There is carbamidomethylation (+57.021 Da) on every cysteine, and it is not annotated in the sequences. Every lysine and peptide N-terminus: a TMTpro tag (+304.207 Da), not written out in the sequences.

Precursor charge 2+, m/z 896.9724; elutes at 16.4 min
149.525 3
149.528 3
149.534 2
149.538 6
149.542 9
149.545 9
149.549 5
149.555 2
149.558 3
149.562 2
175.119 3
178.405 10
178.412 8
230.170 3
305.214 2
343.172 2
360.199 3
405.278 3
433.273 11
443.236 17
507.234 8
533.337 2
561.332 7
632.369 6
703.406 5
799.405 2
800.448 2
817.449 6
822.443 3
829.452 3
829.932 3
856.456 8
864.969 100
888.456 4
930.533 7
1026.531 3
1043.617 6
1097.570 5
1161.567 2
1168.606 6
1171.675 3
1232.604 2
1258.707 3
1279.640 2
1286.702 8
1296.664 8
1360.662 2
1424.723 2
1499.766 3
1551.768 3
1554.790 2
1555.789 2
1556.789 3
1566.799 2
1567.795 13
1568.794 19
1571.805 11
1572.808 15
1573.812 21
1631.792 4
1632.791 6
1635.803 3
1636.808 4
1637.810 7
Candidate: QQAANLLQDM(ox)GQR, 0.99
PTMs: oxidation on M10; Error: +4.5 ppm; Bond coverage: 11 of 12; Order not fixed by the main ion series: G11-Q12
Peak assignments: y(1) 175.12 | y(3) 360.20 | y(4) 507.23 | y(10) 1161.57 | y(11) 1232.60 | y(12) 1360.66 | b(1) 433.27 | b(2) 561.33 | b(3) 632.37 | b(4) 703.41 | b(5) 817.45 | b(6) 930.53 | b(7) 1043.62 | b(8) 1171.68 | b(9) 1286.70 | y(3)-NH3 343.17 | y(4)-CH4SO 443.24 | y(7)-CH4SO 799.41 | y(9)-CH4SO 1026.53 | y(10)-CH4SO 1097.57 | y(11)-CH4SO 1168.61 | y(12)-CH4SO 1296.66 | a(1) 405.28 | a(2) 533.34 | a(9) 1258.71 | prec-CH4SO++ 864.97 | prec-NH3++ 888.46 | whole tag 305.21

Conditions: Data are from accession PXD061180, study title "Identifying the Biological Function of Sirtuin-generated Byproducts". The biological source of the sample is Homo sapiens. Recorded for this sample: strain: HCT116; material: cell lysate; extract: soluble fraction after 48-58 °C heat gradient; multiplexed treatments: water control, O-acetyl-ADP-ribose, ADP-ribose, nicotinamide, NAD, AMP (1 mM each). Digestion protease: trypsin. Acquisition: HCD on Orbitrap Fusion Lumos.